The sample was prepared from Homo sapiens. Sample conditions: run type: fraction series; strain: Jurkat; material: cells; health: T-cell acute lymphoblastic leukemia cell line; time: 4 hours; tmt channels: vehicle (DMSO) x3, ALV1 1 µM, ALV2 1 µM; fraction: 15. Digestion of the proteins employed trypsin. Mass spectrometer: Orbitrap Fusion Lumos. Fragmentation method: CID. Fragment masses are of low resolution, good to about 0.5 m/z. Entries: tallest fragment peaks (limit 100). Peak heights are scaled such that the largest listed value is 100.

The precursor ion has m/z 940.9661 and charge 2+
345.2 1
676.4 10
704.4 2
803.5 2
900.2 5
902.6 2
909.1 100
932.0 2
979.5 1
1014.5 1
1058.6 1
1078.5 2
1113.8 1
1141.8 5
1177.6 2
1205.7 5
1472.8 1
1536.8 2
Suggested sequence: [+229.1629]-DSEDM[+15.9949]GVVVSLGTGNR
P(correct): 90%
Also possible: none close
Mods: a TMT 6/10/11-plex tag on the N-terminus and oxidation on M5
Calculated mass: 1879.9148 Da
Precursor mass error: +1.5 ppm
Matched intensity: 23%
Bonds covered: 6 of 15
Taxon: Homo sapiens
Fragment annotation: y7 704.4; y8 803.5; y9 902.6; y11 1058.6; y12 1205.7; y15 1536.8; b1 345.2; b4 676.4; b7 979.5; b8 1078.5; b9 1177.6; prec-H2O 2+ 932.0